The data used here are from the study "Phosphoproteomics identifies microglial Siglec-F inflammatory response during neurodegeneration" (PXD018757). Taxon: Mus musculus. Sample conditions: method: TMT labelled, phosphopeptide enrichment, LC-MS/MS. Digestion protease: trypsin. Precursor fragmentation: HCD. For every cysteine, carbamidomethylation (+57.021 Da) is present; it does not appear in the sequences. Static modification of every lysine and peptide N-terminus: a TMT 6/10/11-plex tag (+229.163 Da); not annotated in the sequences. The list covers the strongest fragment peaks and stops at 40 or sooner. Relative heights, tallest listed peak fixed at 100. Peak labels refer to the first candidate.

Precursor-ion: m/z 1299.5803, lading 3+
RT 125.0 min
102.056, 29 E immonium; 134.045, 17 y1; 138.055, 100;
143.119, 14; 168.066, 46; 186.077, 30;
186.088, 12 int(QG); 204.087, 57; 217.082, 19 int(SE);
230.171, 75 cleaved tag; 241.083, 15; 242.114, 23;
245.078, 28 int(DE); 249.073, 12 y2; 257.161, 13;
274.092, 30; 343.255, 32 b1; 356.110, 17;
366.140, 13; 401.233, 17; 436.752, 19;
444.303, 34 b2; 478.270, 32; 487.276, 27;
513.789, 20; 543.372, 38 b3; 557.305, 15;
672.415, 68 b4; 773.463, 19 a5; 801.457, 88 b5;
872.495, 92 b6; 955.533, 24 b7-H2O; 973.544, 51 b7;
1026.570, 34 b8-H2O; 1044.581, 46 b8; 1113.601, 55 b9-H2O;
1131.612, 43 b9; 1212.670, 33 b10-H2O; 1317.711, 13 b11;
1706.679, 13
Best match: LTVEEATASVSEGGGLQGISM(+15.99)KDS(+79.97)DEEDEEDD
Assignment confidence: 45%
Could also be: LTVEEATASVSEGGGLQGIS(+79.97)M(+15.99)KDSDEEDEEDD 40%
From protein: Calcium-dependent secretion activator 1 (Cadps, Q80TJ1); Location: 1324-1355; Organism: Mus musculus; Observed mass: 3895.719 Da